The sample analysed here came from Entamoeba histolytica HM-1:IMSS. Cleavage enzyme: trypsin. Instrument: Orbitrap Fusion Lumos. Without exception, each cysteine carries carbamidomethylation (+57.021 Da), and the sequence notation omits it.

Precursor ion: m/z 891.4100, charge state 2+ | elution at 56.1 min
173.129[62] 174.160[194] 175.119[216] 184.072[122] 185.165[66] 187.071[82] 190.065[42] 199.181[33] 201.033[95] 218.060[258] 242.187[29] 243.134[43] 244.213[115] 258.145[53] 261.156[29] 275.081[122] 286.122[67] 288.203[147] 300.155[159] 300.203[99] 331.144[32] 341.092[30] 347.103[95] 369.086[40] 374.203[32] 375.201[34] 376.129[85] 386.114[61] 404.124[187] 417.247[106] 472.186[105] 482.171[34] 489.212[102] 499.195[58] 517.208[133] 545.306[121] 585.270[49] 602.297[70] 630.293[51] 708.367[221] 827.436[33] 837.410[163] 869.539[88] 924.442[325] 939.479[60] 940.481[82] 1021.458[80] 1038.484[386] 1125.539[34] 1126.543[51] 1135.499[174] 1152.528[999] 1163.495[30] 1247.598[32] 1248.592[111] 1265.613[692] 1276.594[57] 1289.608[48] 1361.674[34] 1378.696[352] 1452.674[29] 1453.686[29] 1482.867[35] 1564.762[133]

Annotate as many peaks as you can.
175.119 [y1], 288.203 [y2], 417.247 [y3], 545.306 [y4], 708.367 [y5], 837.410 [y6], 924.442 [y7], 1038.484 [y8], 1152.528 [y9], 1265.613 [y10], 1378.696 [y11], 1564.762 [y13], 218.060 [b2], 275.081 [b3], 404.124 [b4], 517.208 [b5], 630.293 [b6], 1021.458 [y8-17], 1135.499 [y9-17], 1247.598 [y10-18], 1248.592 [y10-17], 1361.674 [y11-17], 386.114 [b4-18], 499.195 [b5-18], 190.065 [a2], 376.129 [a4], 489.212 [a5], 602.297 [a6], 187.071 [internal GE], 243.134 [internal EL], 300.155 [internal GEL], 347.103 [internal CGE]

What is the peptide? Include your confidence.
#1 GCGELLNNSEYQEIR (0.99)

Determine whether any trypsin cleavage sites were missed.
Count: 0.

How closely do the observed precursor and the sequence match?
+0.2 ppm, based on a calculated m/z of 891.4098.

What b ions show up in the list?
b2, b3, b4, b5 and b6.